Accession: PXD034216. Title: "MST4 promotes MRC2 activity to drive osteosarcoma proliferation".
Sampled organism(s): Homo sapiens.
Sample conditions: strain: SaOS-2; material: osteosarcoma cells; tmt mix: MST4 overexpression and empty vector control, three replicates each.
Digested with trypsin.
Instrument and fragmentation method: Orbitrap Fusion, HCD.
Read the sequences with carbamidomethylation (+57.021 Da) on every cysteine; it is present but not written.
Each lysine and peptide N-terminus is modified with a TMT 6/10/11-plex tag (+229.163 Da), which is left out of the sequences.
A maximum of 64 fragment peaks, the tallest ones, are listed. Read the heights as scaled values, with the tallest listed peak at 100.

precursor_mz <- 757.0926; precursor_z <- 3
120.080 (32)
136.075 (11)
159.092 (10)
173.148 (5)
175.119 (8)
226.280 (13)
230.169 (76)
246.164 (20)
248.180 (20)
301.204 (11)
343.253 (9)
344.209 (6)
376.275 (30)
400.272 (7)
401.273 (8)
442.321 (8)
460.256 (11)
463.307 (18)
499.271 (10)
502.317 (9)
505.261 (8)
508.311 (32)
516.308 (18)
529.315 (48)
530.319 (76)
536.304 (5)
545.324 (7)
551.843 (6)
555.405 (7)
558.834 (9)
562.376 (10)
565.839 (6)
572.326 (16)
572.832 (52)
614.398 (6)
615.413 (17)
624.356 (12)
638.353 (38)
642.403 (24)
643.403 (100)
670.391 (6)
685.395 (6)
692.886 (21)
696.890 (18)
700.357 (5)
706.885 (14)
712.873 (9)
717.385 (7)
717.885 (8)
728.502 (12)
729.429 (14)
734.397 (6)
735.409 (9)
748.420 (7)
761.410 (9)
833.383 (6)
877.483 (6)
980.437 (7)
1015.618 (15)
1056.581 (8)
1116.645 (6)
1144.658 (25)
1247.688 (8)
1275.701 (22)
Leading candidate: VKSEEVFDEWVSK, probability 0.90
Chemical formula: C96[13C]12H168N19[15N]3O30
Monoisotopic mass: 2268.2610 Da
Mass error: -2.2 ppm
Explained intensity: 22%
Bond coverage: 7 of 12
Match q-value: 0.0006
Order not shown by the fragments: V1-E5, F7-D8
Ion assignments:
120.080: immonium F
159.092: immonium W
230.169: intact tag
376.275: y1
463.307: y2
516.308: b5^2
562.376: y3
565.839: b6^2
696.890: b8^2
761.410: b9^2
877.483: y5